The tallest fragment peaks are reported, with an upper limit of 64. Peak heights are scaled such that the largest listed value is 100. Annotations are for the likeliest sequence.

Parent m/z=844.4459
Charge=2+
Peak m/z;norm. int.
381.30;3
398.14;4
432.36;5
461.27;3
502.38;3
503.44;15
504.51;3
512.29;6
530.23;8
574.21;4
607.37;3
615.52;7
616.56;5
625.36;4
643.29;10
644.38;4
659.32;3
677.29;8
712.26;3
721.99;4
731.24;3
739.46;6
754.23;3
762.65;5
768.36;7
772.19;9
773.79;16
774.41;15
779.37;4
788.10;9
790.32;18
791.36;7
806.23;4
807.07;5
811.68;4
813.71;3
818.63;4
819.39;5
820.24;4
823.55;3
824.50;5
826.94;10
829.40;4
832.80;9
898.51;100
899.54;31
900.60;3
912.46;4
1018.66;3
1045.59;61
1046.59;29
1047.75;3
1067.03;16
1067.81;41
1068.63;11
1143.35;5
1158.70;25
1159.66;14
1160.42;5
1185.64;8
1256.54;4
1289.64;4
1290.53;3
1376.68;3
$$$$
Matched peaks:
898.51	y8
1045.59	y9
899.54	y8 13C
1046.59	y9 13C
1158.70	y10
790.32	b7
503.44	y4
1159.66	y10 13C
643.29	b6
788.10	y14^2
1185.64	b11
530.23	b5
791.36	b7 13C
615.52	a6
739.46	y13^2
512.29	b5-H2O
824.50	y7-NH3
432.36	y3
829.40	b8-H2O
1289.64	y11
644.38	b6 13C
625.36	b6-H2O
504.51	y4 13C
381.30	b4-H2O
502.38	a5
823.55	y7-H2O
1376.68	y12
1290.53	y11 13C
First choice: LPTSMLFGPQIAQER (very high)
Modifications: none; Formula: C75H122N20O22S; Calculated mass: 1686.8763 Da; Share of listed intensity explained: 62%; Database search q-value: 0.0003

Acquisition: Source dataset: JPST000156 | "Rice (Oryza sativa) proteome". Source organism: Oryza sativa. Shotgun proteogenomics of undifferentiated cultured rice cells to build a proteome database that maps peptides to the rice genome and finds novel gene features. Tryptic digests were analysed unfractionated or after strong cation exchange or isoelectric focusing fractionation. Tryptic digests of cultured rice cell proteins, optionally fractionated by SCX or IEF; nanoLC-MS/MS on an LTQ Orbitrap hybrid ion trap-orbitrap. Conditions of this sample: material: undifferentiated cultured cells; extract: tryptic digest. The enzyme used for digestion was trypsin. Data were collected on LTQ Orbitrap. Low-resolution MS/MS; allow 0.5 m/z on fragment masses.